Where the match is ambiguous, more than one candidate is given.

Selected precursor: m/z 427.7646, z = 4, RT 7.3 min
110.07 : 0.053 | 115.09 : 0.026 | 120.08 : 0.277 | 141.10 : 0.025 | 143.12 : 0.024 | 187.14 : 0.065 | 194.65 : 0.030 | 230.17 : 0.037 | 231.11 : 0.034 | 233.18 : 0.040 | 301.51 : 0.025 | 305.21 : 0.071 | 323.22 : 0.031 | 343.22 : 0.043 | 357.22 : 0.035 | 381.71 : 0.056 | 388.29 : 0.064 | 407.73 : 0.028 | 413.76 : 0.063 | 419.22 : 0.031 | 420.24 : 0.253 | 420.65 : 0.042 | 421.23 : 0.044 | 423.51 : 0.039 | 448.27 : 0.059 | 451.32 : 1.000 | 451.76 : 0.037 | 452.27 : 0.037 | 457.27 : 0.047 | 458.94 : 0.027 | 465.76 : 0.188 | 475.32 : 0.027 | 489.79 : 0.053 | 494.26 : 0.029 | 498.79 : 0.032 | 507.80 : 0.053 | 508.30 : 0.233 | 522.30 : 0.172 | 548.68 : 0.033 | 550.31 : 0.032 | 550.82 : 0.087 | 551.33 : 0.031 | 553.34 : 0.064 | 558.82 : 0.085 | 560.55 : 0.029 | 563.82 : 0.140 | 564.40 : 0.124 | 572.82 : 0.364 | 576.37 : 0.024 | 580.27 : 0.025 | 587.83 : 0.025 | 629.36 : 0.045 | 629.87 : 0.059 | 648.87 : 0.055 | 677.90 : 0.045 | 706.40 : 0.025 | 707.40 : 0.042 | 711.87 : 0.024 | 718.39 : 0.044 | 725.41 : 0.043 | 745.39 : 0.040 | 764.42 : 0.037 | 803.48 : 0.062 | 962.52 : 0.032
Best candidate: (tmtpro)-DWRPAITIK(tmtpro) [0.98]
PTMs: a TMTpro tag on the N-terminus and a TMTpro tag on K9; Calculated mass: 1707.0329 Da; Explained intensity: 51%; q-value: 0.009; Protein's organism: Homo sapiens; Stretches of unproven order: W2-R3, P4-A5
Ions assigned:
451.32 y1
564.40 y2
420.24 b1
381.71 b3++
465.76 b5++
522.30 b6++
572.82 b7++
629.36 b8++
745.39 b3-NH3
421.23 b4-H2O++
563.82 b7-H2O++
305.21 cleaved tag
629.87 b8++ isotope

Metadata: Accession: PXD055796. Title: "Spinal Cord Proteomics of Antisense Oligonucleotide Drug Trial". This one is from Homo sapiens. Enzyme used for proteolysis: trypsin. Recorded with HCD fragmentation (instrument: Orbitrap Astral).